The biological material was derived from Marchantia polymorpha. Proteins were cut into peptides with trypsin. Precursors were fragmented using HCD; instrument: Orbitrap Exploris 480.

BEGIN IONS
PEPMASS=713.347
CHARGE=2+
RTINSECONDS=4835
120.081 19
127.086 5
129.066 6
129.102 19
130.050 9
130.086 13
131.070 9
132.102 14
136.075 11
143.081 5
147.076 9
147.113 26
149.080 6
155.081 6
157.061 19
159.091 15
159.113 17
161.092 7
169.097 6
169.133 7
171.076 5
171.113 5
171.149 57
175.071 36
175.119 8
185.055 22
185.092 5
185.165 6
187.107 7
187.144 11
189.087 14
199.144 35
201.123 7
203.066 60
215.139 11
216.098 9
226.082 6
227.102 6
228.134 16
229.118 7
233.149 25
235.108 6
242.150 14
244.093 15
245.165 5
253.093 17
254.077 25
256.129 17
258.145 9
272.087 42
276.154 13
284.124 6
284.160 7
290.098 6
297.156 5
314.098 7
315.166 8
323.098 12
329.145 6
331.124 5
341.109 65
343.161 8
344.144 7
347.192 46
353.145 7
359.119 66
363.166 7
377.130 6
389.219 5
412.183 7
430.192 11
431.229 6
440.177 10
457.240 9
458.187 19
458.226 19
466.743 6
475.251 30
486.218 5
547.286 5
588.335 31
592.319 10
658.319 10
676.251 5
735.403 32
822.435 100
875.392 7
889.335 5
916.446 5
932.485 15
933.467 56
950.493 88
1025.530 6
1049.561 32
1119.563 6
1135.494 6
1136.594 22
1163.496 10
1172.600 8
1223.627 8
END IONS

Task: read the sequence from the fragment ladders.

At charge 2+, a precursor m/z of 713.347 gives a neutral mass of 1424.679 Da.

Starting from water plus a proton (19.018), the y series reads from the C-terminus:
y1 147.113: +128.095 = K
y2 276.154: +129.041 = E
y3 347.192: +71.038 = A
y4 475.251: +128.059 = Q
y5 588.335: +113.084 = L/I
y6 735.403: +147.068 = F
y7 822.435: +87.032 = S
y8 950.493: +128.058 = Q
y9 1049.561: +99.068 = V
y10 1136.594: +87.033 = S
y11 1223.627: +87.033 = S
Remainder from the last y ion to MH+: 202.06 = a gap that could be A + M, or D + S

b series, read from the N-terminus, starting from a proton (1.007):
b2 203.066: +202.059 = a gap that could be A + M, or D + S
b3 290.098: +87.032 = S
b4 377.130: +87.032 = S

From these steps alone: [202.059 Da]SSVQSFLQAEK. Mass does not tell L from I, so L stands for either.

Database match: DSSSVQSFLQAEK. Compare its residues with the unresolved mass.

- DS: calculated 202.059, observed 202.059
Its calculated mass is 1424.678 Da, and the precursor gives 1424.679.

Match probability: 99%
Ion assignments:
147.113 → y1
276.154 → y2
347.192 → y3
475.251 → y4
588.335 → y5
735.403 → y6
822.435 → y7
950.493 → y8
1049.561 → y9
1136.594 → y10
1223.627 → y11
203.066 → b2
290.098 → b3
377.130 → b4
129.102 → y1-H2O
130.086 → y1-NH3
258.145 → y2-H2O
457.240 → y4-H2O
458.226 → y4-NH3
932.485 → y8-H2O
933.467 → y8-NH3
466.743 → y8-H2O^2
1119.563 → y10-NH3
185.055 → b2-H2O
272.087 → b3-H2O
359.119 → b4-H2O
458.187 → b5-H2O
175.071 → a2
159.113 → int(SV-CO)
169.097 → int(SV-H2O)
187.107 → int(SV)
216.098 → int(QS)
228.134 → int(VQ)
235.108 → int(SF)
242.150 → int(LQ)
297.156 → int(SVQ-H2O)
315.166 → int(SVQ)
329.145 → int(QAE)
363.166 → int(QSF)
389.219 → int(FLQ)
120.081 → F immonium